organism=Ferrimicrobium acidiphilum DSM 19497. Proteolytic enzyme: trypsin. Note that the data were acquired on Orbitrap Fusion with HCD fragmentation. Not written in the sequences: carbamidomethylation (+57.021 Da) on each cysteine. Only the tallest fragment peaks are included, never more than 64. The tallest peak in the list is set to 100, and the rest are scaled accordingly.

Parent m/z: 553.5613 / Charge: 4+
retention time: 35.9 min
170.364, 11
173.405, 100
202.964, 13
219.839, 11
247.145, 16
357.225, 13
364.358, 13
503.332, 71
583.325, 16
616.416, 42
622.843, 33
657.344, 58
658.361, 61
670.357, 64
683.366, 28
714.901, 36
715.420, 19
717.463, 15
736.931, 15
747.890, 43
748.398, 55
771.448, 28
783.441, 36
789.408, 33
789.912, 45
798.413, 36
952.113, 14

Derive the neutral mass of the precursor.
Computed: 2210.216 Da. Method: (m/z − 1.00728) × 4.

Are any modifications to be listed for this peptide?
None to report.

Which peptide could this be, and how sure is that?
- RLSPSELIAHFNETISLRK: 99%

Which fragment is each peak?
- b3, 357.225
- y4, 503.332
- y5, 616.416
- y10 2+, 622.843
- y11 2+, 658.361
- b6, 670.357
- b12 2+, 683.366
- y12 2+, 714.901
- y6, 717.463
- b13 2+, 747.890
- b13 2+ isotope, 748.398
- y13 2+, 771.448
- b7, 783.441
- b14-H2O 2+, 789.408
- b14-H2O 2+ isotope, 789.912
- b14 2+, 798.413

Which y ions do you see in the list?
y4, y5, y6, y10, y11, y12 and y13.